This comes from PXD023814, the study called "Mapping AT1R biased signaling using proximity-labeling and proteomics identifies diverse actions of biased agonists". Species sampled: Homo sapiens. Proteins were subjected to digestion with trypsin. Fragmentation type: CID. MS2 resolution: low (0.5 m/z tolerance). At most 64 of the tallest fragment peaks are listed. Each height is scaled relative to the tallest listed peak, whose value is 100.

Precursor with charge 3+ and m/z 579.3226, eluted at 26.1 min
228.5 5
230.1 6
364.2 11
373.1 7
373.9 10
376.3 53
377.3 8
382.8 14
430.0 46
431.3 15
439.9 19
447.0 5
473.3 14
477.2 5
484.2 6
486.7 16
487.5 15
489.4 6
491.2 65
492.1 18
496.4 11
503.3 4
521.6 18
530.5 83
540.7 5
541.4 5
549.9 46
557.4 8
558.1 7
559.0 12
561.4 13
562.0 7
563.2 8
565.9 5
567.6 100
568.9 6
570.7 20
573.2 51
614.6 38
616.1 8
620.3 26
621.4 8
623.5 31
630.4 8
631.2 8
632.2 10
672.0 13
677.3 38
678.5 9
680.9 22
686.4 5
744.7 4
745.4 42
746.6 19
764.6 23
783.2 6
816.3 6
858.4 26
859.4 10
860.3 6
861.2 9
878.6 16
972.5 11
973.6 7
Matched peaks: 376.3 is y1, 377.3 is y1 M+1, 382.8 is y5^2, 430.0 is b6^2, 439.9 is y6^2, 473.3 is y2-H2O, 486.7 is b7^2, 491.2 is y2, 492.1 is y2 M+1, 496.4 is y7^2, 503.3 is a3, 530.5 is b8^2, 549.9 is b9-H2O^2, 559.0 is b9^2, 573.2 is precursor-H2O^3, 614.6 is b10-H2O^2, 620.3 is y3, 621.4 is y3 M+1, 623.5 is b10^2, 632.2 is b4, 672.0 is b11-H2O^2, 677.3 is y4, 678.5 is y4 M+1, 680.9 is b11^2, 745.4 is b5, 764.6 is y5, 858.4 is b6, 859.4 is b6 M+1, 878.6 is y6, 972.5 is b7, 973.6 is b7 M+1
Candidate: (+229.16)-DSVTILNSGEDK(+229.16) (high, 99%)
Modifications: a TMT 6/10/11-plex tag on the N-terminus and a TMT 6/10/11-plex tag on K12
Calculated mass: 1734.9405 Da
Error: +3.1 ppm
Explained intensity: 68%
Backbone bonds with an ion: 8 of 11
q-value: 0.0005
Protein match: Inositol polyphosphate 5-phosphatase OCRL (OCRL, Q01968)
Protein positions: 641-652
Species: Homo sapiens
Precursor neutral mass: 1734.946 Da
Stretches of unproven order: D1-T4